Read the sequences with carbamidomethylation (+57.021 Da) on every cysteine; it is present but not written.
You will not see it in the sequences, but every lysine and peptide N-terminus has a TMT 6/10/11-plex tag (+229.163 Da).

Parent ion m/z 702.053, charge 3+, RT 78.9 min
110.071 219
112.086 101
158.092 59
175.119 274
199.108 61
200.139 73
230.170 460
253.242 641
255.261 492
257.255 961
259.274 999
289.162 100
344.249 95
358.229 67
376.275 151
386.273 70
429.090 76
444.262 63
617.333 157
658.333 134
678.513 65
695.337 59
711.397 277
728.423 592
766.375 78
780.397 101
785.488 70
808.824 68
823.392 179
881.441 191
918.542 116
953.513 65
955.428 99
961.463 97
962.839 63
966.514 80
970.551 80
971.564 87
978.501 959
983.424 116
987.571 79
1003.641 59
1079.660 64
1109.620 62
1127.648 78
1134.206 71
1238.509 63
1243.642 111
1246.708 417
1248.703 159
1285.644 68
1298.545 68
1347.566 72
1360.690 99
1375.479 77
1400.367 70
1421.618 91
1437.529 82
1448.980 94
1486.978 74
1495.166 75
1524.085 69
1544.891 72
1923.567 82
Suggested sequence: RNLDIERPTYTNLNR [0.99]
Modifications: only the fixed ones
Theoretical neutral mass: 2103.1388 Da
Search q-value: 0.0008
Observed mass: 2103.137 Da
Stretches of unproven order: N2-D4, I5-E6, T11-L13
Ions assigned:
110.071 219 none
112.086 101 imm(R-NH3)
158.092 59 y1-NH3
175.119 274 y1
199.108 61 none
200.139 73 none
230.170 460 whole tag
253.242 641 none
255.261 492 none
257.255 961 none
259.274 999 none
289.162 100 y2
344.249 95 none
358.229 67 none
376.275 151 none
386.273 70 b1
429.090 76 none
444.262 63 none
617.333 157 y5
658.333 134 none
678.513 65 none
695.337 59 none
711.397 277 b4-NH3
728.423 592 b4
766.375 78 none
780.397 101 y6
785.488 70 none
808.824 68 none
823.392 179 none
881.441 191 y7
918.542 116 none
953.513 65 b6-NH3
955.428 99 none
961.463 97 y8-NH3
962.839 63 none
966.514 80 none
970.551 80 b6
971.564 87 none
978.501 959 y8
983.424 116 none
987.571 79 none
1003.641 59 none
1079.660 64 none
1109.620 62 b7-NH3
1127.648 78 none
1134.206 71 none
1238.509 63 none
1243.642 111 none
1246.708 417 none
1248.703 159 none
1285.644 68 none
1298.545 68 none
1347.566 72 none
1360.690 99 none
1375.479 77 none
1400.367 70 none
1421.618 91 none
1437.529 82 none
1448.980 94 none
1486.978 74 none
1495.166 75 none
1524.085 69 none
1544.891 72 none
1923.567 82 none

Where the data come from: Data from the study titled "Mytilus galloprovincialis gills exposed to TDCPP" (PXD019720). Material from Mytilus galloprovincialis was analysed. Recorded for this sample: run type: fraction series; material: gills; mixed conditions: control, solvent control (acetone) and TDCPP 10 µg/L at 7 and 28 days; extract: high pH reversed-phase peptide fraction; fraction: fraction 4. Digestion: trypsin. The peptides were measured on LTQ Orbitrap Elite.